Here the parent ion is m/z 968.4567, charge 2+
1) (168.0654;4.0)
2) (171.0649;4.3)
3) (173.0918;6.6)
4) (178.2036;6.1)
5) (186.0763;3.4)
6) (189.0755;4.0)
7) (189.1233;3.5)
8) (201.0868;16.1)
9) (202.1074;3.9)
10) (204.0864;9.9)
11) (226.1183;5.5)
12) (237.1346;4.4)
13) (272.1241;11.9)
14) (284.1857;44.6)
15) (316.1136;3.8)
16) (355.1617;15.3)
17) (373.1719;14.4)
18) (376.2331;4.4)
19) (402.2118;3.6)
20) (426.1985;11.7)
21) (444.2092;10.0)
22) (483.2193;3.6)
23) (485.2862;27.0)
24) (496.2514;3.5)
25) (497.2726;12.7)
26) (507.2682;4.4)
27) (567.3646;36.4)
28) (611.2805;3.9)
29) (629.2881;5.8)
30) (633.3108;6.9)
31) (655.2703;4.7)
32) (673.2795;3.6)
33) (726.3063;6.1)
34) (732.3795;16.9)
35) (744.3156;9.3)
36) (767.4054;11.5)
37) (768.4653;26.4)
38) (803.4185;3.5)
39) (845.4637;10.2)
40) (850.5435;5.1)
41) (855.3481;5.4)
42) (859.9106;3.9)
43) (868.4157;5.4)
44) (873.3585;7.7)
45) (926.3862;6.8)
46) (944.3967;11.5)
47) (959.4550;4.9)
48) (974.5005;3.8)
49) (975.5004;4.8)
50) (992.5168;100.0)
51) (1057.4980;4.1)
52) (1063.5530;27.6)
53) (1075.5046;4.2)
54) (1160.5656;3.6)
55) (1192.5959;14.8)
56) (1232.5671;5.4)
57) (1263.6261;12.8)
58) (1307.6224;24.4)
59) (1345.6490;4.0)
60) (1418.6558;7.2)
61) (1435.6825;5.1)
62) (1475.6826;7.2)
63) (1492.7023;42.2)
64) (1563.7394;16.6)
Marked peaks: 497.2726 y4, 767.4054 y7 +GNV, 992.5168 y9 +PQ, 1063.5530 y10 +A, 1192.5959 y11 +E, 1307.6224 y12 +D, 1435.6825 y13 +Q, 1492.7023 y14 +G, 1563.7394 y15 +A, 868.4157 y17^2 +AT, 201.0868 b2 +AE, 272.1241 b3 +A, 373.1719 b4 +T, 444.2092 b5 +A, 629.2881 b7 +GQ, 744.3156 b8 +D, 873.3585 b9 +E, 944.3967 b10 +A, 974.5005 y9-18, 1418.6558 y13-17, 1475.6826 y14-17, 859.9106 y17-17^2, 355.1617 b4-18, 426.1985 b5-18, 483.2193 b6-18, 611.2805 b7-18, 726.3063 b8-18, 855.3481 b9-18, 926.3862 b10-18, 173.0918 a2, 959.4550 prec-18^2, 226.1183 internal PQ, 237.1346 internal VH, 316.1136 internal DEA, 496.2514 internal PQGNV, 633.3108 internal PQGNVH
Sequence: AEATAGQDEAPQGNVHVLE [0.99]
Mods: none
Chemical formula: C80H126N24O32
Calculated monoisotopic mass: 1934.8970 Da
Precursor error: +1.0 ppm
Share of listed intensity explained: 63%
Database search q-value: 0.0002
Measured neutral mass: 1934.899 Da
Residues the ladder does not order: A1-E2, P11-Q12, G13-V15, H16-E19

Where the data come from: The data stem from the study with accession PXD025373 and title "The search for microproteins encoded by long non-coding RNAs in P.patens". Taxon: Physcomitrium patens. Experimental condition: material: gametophore; extract: endogenous peptides. Protease digestion: not performed. Instrument = Q Exactive HF; fragmentation = HCD.